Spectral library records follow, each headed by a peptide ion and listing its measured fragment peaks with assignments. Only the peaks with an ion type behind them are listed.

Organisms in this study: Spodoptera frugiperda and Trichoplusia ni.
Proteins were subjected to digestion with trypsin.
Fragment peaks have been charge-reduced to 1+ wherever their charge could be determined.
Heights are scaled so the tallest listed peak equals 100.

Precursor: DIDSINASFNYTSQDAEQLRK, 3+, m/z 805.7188
120.081 15 immonium F
129.102 14 y1-H2O
130.087 4 y1-NH3
136.076 11 immonium Y
147.113 9 y1
158.093 4 int. NA-CO
186.087 12 int. NA
187.072 4 int. DA
201.123 100 a2
203.066 7 int. DS
207.112 4 int. SF-CO
228.135 3 int. IN
229.118 27 b2
235.107 5 int. SF
262.118 5 int. FN
298.103 3 int. DAE-H2O
303.215 4 y2
316.114 3 int. DAE
344.145 10 b3
413.164 14 b4-H2O
431.177 8 b4
544.356 6 y4
673.400 4 y5
726.861 4 y12++
744.438 13 y6
859.464 8 y7
987.525 6 y8
1074.555 18 y9
1157.587 4 y10-H2O
1175.603 22 y10
1338.665 14 y11
1452.703 12 y12
1599.784 5 y13
1686.807 5 y14
1757.846 4 y15
1871.891 4 y16
Estimated probability: 99%

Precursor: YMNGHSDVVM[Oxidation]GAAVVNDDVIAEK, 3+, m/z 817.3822
110.072 24 immonium H
129.102 41 y1-H2O
130.087 19 y1-NH3
136.076 72 immonium Y
143.118 22 int. AV-CO
147.113 50 y1
171.113 15 int. AV
177.069 14 int. M[Oxidation]G-CO
200.103 17 int. GAA
205.064 61 int. M[Oxidation]G
230.077 18 int. ND
247.110 15 int. VM[Oxidation]
258.145 19 y2-H2O
267.117 29 a2
276.102 32 int. M[Oxidation]GA
276.155 20 y2
299.171 14 int. GAAV
345.104 28 int. NDD
347.193 78 y3
444.172 62 b8-NH3++
460.277 61 y4
559.344 28 y5
603.229 14 b5
674.376 27 y6
789.402 31 y7
805.293 43 b7
876.367 36 a8
903.442 71 y8
904.371 55 b8
975.438 20 a9
1002.511 79 y9
1003.429 100 b9
1101.586 48 y10
1143.484 25 b11-CH4SO
1172.614 43 y11
1207.484 74 b11
1278.525 44 b12
1300.670 18 y13
1349.563 18 b13
Estimated probability: 99%

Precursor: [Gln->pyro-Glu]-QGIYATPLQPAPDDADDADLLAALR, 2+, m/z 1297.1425
136.076 47 immonium Y
169.097 3 int. PA
173.092 8 int. AT
175.119 9 y1
183.149 14 int. PL-CO
211.144 19 int. PL
229.118 3 int. DL
235.108 4 int. YA
242.150 2 int. LQ
288.204 4 y2
297.156 3 int. QPA
318.143 6 int. YAT-H2O
328.115 3 int. PDD
336.154 7 int. YAT
339.202 47 int. PLQ
359.240 7 y3
417.213 17 a4
430.277 8 y4
440.250 8 int. TPLQ
445.208 35 b4
507.295 4 int. PLQPA
516.245 17 b5
543.363 5 y5
599.283 11 b6-H2O
617.292 19 b6
656.445 26 y6
696.335 3 b7-H2O
771.476 3 y7
842.509 17 y8
937.474 2 b9-H2O
957.536 10 y9
1072.558 3 y10
1143.595 10 y11
1258.622 13 y12
1470.707 43 y14
1620.779 3 y16-H2O
1638.796 100 y16
1748.841 8 y17-H2O
1976.992 5 y19
Estimated probability: 99%

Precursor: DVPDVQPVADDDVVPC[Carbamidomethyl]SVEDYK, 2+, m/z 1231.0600
129.103 5 y1-H2O
130.086 3 y1-NH3
136.076 6 immonium Y
147.113 6 y1
169.133 5 int. VP-CO
185.092 5 int. PD-CO
187.108 9 a2
197.128 6 int. VP
213.087 53 int. PD
215.103 7 b2
226.118 3 int. QP
228.134 4 int. VQ
258.090 6 int. PC[Carbamidomethyl]
268.165 4 int. PVA
284.160 12 a3
310.174 12 y2
312.155 42 b3
325.187 4 int. VQP
343.164 4 int. DVQ
345.123 3 int. PC[Carbamidomethyl]S
383.192 7 int. PVAD
417.126 3 int. ADDD
425.205 4 y3
427.184 9 b4
440.215 47 int. PDVQ
444.192 3 int. VPC[Carbamidomethyl]S
498.216 3 int. PVADD
526.250 8 b5
554.242 16 y4
573.232 6 int. PC[Carbamidomethyl]SVE
613.248 13 int. PVADDD
653.318 3 y5
688.260 21 int. PC[Carbamidomethyl]SVED
740.346 7 y6
900.376 3 y7
979.422 6 y8-H2O
997.429 100 y8
1096.497 14 y9
1195.568 5 y10
1310.592 4 y11
1425.621 3 y12
1540.653 4 y13
1611.678 3 y14
1807.813 16 y16
1917.857 4 y17-H2O
Estimated probability: 99%